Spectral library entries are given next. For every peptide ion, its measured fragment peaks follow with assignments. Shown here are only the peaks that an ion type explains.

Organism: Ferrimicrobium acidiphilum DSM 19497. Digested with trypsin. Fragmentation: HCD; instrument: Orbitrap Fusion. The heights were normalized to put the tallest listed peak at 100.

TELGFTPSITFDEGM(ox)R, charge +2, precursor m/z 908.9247
peak 203.10 4 [a2]
peak 231.10 11 [b2]
peak 401.21 7 [b4]
peak 419.23 8 [int LGFT]
peak 508.22 7 [y4]
peak 584.77 12 [y10²⁺]
peak 631.31 10 [b6-H2O]
peak 649.32 7 [b6]
peak 793.89 6 [y14²⁺]
peak 871.36 14 [y7]
peak 899.93 7 [prec-H2O²⁺]
peak 1071.49 8 [y9]
peak 1104.54 22 [y10-CH4SO]
peak 1168.53 100 [y10]
peak 1269.58 35 [y11]
peak 1473.67 9 [y13]
Probability: 99%

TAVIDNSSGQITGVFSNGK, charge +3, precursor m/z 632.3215
peak 173.09 23 [b2]
peak 186.09 4 [int GQ]
peak 272.16 20 [b3]
peak 385.25 5 [b4]
peak 405.21 23 [y4]
peak 500.28 5 [b5]
peak 552.28 41 [y5]
peak 651.35 13 [y6]
peak 684.32 7 [b7-NH3]
peak 701.35 7 [b7]
peak 708.37 70 [y7]
peak 788.38 6 [b8]
peak 791.41 7 [y8-H2O]
peak 809.42 100 [y8]
peak 828.38 4 [b9-NH3]
peak 922.50 24 [y9]
peak 955.45 9 [b10-H2O]
peak 973.46 29 [b10]
peak 1086.55 5 [b11]
peak 1107.58 7 [y11]
Probability: 99%

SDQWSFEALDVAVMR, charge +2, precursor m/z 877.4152
peak 306.16 11 [y2]
peak 331.13 36 [b3]
peak 476.27 23 [y4]
peak 517.20 17 [b4]
peak 690.36 23 [y6]
peak 767.88 16 [y13-NH3²⁺]
peak 803.45 39 [y7]
peak 874.48 57 [y8]
peak 1003.53 39 [y9]
peak 1150.59 64 [y10]
peak 1237.63 100 [y11]
peak 1423.72 29 [y12]
peak 1424.71 36 [y12 M+1]
Probability: 99%

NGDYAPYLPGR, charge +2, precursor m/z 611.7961
peak 136.07 5 [Y immonium]
peak 172.07 12 [b2]
peak 269.09 2 [b3-H2O]
peak 270.07 3 [b3-NH3]
peak 287.10 18 [b3]
peak 312.17 2 [y3-NH3]
peak 329.19 14 [y3]
peak 336.12 3 [int GDY]
peak 351.70 7 [y6²⁺]
peak 422.17 2 [a4]
peak 433.14 3 [b4-NH3]
peak 442.28 3 [y4]
peak 450.16 6 [b4]
peak 493.21 2 [a5]
peak 504.17 6 [b5-NH3]
peak 521.20 9 [b5]
peak 588.31 5 [y5-NH3]
peak 702.39 100 [y6]
peak 773.43 29 [y7]
peak 936.49 19 [y8]
peak 1051.52 5 [y9]
Probability: 99%

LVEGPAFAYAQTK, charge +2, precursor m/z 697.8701
peak 185.16 91 [a2]
peak 213.16 46 [b2]
peak 248.16 7 [y2]
peak 376.22 6 [y3]
peak 447.25 23 [y4]
peak 498.76 26 [y9²⁺]
peak 610.32 29 [y5]
peak 681.36 57 [y6]
peak 899.46 15 [y8]
peak 996.51 56 [y9]
peak 1053.54 79 [y10]
peak 1164.57 22 [y11-H2O]
peak 1182.58 100 [y11]
Probability: 99%